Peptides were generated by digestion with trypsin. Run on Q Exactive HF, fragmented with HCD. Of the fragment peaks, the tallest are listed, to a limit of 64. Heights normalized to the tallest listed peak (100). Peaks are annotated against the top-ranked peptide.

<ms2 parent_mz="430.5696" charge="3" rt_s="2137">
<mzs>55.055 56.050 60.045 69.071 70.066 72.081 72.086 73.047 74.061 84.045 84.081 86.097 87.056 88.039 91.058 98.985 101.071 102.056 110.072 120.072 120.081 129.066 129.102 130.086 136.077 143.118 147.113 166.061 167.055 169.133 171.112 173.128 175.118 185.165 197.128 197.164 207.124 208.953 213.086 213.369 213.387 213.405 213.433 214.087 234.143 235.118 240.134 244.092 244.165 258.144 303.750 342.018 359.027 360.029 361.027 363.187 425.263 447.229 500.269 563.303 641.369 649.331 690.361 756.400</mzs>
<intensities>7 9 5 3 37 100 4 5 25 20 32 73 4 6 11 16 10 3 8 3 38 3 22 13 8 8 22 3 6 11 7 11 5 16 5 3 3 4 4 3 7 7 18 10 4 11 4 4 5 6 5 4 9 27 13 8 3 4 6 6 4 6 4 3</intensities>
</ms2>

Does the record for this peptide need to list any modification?
Nope.

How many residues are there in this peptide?
It has 11 residues.

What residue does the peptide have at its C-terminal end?
Lysine, i.e. K.

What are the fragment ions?
- 60.045: S immonium
- 72.081: V immonium
- 74.061: y1²⁺
- 84.045: E-H2O immonium
- 84.081: K-NH3 immonium
- 86.097: L/I immonium
- 101.071: Q immonium
- 102.056: E immonium
- 129.102: y1-H2O
- 130.086: y1-NH3
- 147.113: y1
- 240.134: b2-H2O
- 258.144: b2
- 363.187: y3
- 500.269: b4
- 563.303: y5

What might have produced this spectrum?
{"KEEIVQTVSEK": "firm, 98%"}